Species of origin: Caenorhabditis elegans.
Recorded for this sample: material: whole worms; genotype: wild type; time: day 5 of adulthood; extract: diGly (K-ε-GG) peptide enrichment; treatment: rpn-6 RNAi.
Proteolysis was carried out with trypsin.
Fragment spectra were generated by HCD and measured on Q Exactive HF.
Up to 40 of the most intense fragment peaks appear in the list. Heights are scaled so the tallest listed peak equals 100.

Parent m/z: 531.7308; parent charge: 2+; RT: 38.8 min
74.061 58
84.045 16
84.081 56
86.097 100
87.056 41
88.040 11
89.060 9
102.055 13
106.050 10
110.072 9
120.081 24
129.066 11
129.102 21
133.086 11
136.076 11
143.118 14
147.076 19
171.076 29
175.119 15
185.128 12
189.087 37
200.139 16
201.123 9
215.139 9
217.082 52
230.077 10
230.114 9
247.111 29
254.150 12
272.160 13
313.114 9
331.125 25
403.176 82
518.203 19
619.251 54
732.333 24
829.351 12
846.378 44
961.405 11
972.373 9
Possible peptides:
  TDNLTDC[Nethylmaleimide]R, 99%
PTMs: N-ethylmaleimide on C7
Molecular formula: C41H67N13O18S
Theoretical neutral mass: 1061.4448 Da
Error: +2.1 ppm
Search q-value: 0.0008
Organism: Caenorhabditis elegans
Measured neutral mass: 1061.447 Da
Marked peaks:
- a(1), 74.061
- immonium L/I, 86.097
- immonium N, 87.056
- immonium D, 88.040
- y(1), 175.119
- a(2), 189.087
- int. LT, 215.139
- b(2), 217.082
- int. DN, 230.077
- b(3)-H2O, 313.114
- b(3), 331.125
- y(2), 403.176
- y(3), 518.203
- y(4), 619.251
- y(5), 732.333
- y(6)-NH3, 829.351
- y(6), 846.378
- y(7), 961.405